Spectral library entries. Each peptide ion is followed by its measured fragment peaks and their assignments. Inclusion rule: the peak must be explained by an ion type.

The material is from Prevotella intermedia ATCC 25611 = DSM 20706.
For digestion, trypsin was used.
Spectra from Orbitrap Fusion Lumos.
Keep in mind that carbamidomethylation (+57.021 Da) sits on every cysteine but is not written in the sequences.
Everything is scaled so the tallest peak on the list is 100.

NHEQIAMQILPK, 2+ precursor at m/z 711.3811
101.071 3 imm. Q
102.054 2 imm. E
104.052 3 imm. M
110.071 8 imm. H
129.102 22 y1-H2O
147.112 18 y1
211.143 3 int LP
224.113 4 a2
226.155 15 y2-H2O
235.082 20 b2-NH3
244.165 100 y2
252.109 55 b2
260.104 3 int MQ
267.109 3 int HE
357.250 10 y3
363.141 5 b3-H2O
364.125 7 b3-NH3
373.188 3 int MQI
381.152 16 b3
444.227 7 int QIAM
492.184 3 b4-NH3
509.210 15 b4
594.296 5 a5
605.268 5 b5-NH3
622.294 15 b5
654.360 12 y11^2+
675.327 3 b6-H2O
676.305 7 b6-NH3
693.332 22 b6
702.869 10 precursor-NH3^2+
729.433 5 y6
800.469 12 y7
807.351 3 b7-NH3
824.375 13 b7
913.557 10 y8
935.406 8 b8-NH3
952.431 30 b8
1041.612 15 y9
1048.491 6 b9-NH3
1065.516 31 b9
1161.568 5 b10-NH3
1170.655 23 y10
1178.601 17 b10
Estimated probability: 0.99

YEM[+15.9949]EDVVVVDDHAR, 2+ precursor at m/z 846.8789
136.075 19 imm. Y
175.118 11 y1
215.103 10 int DV
265.118 17 a2
277.085 25 int EM[+15.9949]
293.113 16 b2
383.214 52 y3
392.112 25 int M[+15.9949]ED
440.149 25 b3
491.178 11 int M[+15.9949]EDV
498.241 21 y4
613.270 22 y5
620.219 14 b5-CH4SO
684.217 31 b5
712.337 48 y6
811.404 100 y7
910.473 88 y8
1009.540 41 y9
1124.563 39 y10
1253.608 29 y11
1336.649 16 y12-CH4SO
Estimated probability: 0.99

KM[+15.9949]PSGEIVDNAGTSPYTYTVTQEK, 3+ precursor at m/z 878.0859
129.102 40 y1-H2O
136.075 13 imm. Y
147.112 9 y1
212.139 9 b2-CH4SO
233.128 19 int PY-CO
243.134 8 int EI
261.124 16 int PY
276.137 24 b2
301.114 10 int DNA
348.154 8 int SPY
371.155 11 int PSGE
488.236 9 y4-NH3
505.261 35 y4
579.775 20 b11^2+
604.327 14 y5
615.308 17 y10^2+
646.285 13 b6
705.377 24 y6
759.369 25 b7
858.443 11 b8
868.441 26 y7
969.487 41 y8
973.460 15 b9
1229.603 100 y10
1316.631 28 precursor^2+
1339.653 11 b14-CH4SO
1474.703 21 y13
Estimated probability: 0.99

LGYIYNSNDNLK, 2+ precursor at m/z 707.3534
129.102 12 y1-H2O
130.086 4 y1-NH3
136.075 100 imm. Y
147.112 11 y1
202.082 5 int NS
221.092 7 int GY
249.160 27 int YI-CO
260.196 4 y2
277.153 8 int YI
334.176 60 b3
374.240 20 y3
489.267 14 y4
603.307 6 y5
690.342 15 y6
787.364 6 y7-NH3
804.384 31 y7
949.443 5 y8-H2O
950.425 12 y8-NH3
967.447 60 y8
1080.530 15 y9
Estimated probability: 0.99